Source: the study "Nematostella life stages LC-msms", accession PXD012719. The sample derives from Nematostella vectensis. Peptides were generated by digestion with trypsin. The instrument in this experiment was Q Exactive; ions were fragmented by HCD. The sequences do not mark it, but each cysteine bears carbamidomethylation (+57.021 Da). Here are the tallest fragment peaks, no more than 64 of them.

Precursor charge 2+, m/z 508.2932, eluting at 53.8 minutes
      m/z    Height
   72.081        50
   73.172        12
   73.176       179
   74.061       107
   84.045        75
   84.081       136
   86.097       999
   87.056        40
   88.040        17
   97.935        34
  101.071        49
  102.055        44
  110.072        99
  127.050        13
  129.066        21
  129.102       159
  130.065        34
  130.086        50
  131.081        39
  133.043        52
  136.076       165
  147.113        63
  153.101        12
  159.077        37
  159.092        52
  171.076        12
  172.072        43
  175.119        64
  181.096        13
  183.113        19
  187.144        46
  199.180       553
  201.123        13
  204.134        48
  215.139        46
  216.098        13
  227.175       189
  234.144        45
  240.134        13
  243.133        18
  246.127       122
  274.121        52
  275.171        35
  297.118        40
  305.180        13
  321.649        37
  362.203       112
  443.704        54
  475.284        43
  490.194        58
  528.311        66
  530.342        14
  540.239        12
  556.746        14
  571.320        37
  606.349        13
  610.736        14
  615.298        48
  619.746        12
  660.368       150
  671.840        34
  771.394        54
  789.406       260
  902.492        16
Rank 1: LLEGQISAGK
Confidence in the match: 99%
Monoisotopic mass: 1014.5710 Da
Precursor error: +0.9 ppm
Intensity explained: 65%
Species: Nematostella vectensis
Observed mass: 1014.572 Da
Order taken from the database: G4-Q5
Peak identities: 147.113 y_1+ | 204.134 y_2+ | 275.171 y_3+ | 362.203 y_4+ | 475.284 y_5+ | 660.368 y_7+ | 789.406 y_8+ | 902.492 y_9+ | 227.175 b_2+ | 129.102 y_1-H2O+ | 130.086 y_1-NH3+ | 771.394 y_8-H2O+ | 199.180 a_2+ | 129.066 internal AG | 131.081 internal SA-CO | 159.077 internal SA | 183.113 internal IS-H2O | 201.123 internal IS | 215.139 internal LE-CO | 216.098 internal SAG | 243.133 internal LE | 84.045 Imm-E-H2O | 84.081 Imm-K-NH3 | 86.097 Imm-L/I | 101.071 Imm-Q | 102.055 Imm-E